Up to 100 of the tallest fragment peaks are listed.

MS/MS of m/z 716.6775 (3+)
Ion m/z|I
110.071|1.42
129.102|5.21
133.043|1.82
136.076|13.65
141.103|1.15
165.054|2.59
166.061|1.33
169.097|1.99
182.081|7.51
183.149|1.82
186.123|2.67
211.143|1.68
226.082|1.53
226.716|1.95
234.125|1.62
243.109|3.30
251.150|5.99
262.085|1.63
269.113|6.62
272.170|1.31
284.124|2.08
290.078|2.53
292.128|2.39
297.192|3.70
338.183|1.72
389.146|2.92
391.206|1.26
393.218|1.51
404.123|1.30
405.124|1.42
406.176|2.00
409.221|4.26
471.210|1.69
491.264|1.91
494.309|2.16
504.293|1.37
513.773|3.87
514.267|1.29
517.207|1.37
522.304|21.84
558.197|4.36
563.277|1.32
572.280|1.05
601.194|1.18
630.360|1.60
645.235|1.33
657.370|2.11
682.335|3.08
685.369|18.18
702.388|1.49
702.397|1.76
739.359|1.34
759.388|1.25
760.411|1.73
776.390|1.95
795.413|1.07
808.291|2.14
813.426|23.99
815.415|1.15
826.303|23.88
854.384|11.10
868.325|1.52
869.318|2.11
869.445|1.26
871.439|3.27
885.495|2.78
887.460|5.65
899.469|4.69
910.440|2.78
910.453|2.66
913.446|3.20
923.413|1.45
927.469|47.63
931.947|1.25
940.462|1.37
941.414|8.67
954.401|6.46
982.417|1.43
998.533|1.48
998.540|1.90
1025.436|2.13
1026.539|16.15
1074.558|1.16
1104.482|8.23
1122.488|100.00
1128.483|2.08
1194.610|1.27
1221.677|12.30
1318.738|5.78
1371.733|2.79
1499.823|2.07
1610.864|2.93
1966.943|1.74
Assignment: LHSAIYQNVPAKPGAC(+57.02)GDSY
Conf.: very high, 99%
PTMs: carbamidomethylation on C16
Chemical formula: C94H142N26O30S
Intensity explained: 72%
Cleavages seen: 14 of 19
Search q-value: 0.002
Source protein: Ubiquitin carboxyl-terminal hydrolase 20 (USP20, Q9Y2K6)
Specificity: one end was not made by the enzyme
Annotated peaks:
ion	m/z
Imm-H	110.071
Imm-C(cam)	133.043
Imm-Y	136.076
int PA-CO	141.103
int PA	169.097
y1	182.081
int QN	243.109
b2	251.150
y2	269.113
int YQ	292.128
int PAK	297.192
b3	338.183
b4-H2O	391.206
int AC(+57.02)GD	404.123
b4	409.221
a5	494.309
b5-H2O	504.293
b9 2+	513.773
b5	522.304
int PGAC(+57.02)GD	558.197
y5	601.194
a6	657.370
b6	685.369
b7-H2O	795.413
y8-H2O	808.291
b7	813.426
y8	826.303
a8	899.469
b8-NH3	910.440
b8	927.469
b18-NH3 2+	931.947
b18 2+	940.462
y9	954.401
a9	998.540
y10	1025.436
b9	1026.539
y11-H2O	1104.482
y11	1122.488
b19	1966.943

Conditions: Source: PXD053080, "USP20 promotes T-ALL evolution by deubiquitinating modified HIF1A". Sampled organism(s): Homo sapiens. Enzymatic digestion was performed using trypsin. Data were collected on Orbitrap Exploris 480. Charge deconvolution was applied to those fragments whose charge was readable.